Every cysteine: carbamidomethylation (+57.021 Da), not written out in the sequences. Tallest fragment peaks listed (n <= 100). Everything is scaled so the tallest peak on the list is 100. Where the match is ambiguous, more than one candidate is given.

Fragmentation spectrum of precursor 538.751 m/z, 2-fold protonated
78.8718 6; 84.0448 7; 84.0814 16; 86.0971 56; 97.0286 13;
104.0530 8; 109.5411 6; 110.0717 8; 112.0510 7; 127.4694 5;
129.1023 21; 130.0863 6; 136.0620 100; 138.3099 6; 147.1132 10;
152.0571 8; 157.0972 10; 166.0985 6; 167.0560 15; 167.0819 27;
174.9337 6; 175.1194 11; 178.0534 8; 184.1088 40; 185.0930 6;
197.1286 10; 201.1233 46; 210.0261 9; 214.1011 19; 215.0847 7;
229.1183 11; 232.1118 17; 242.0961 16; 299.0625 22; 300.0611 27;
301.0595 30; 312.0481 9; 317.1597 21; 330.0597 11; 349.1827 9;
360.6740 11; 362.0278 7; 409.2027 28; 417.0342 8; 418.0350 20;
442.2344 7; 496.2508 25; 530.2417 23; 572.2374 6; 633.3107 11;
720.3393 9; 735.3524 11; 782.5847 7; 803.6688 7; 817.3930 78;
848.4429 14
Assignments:
84.0448 imm. Q-NH3
104.0530 imm. M
110.0717 imm. H
175.1194 y1
232.1118 a2
242.0961 b2-H2O
317.1597 y5++
349.1827 y3
360.6740 y6++
409.2027 y7++
496.2508 y4
530.2417 precursor-NH3++
633.3107 y5
720.3393 y6
817.3930 y7
Call: QMPSHFSSR - very strong
Mods: none; Molecular formula: C45H69N15O14S; Intensity explained: 30%; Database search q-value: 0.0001; Precursor neutral mass: 1075.487 Da; Residues whose order the peaks leave open: Q1-M2

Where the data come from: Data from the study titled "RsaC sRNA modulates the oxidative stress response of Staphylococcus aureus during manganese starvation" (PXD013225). The sample originates from Staphylococcus aureus. Experimental condition: material: cytoplasmic proteins; method: label-free nanoLC-MS/MS. Proteolysis: trypsin.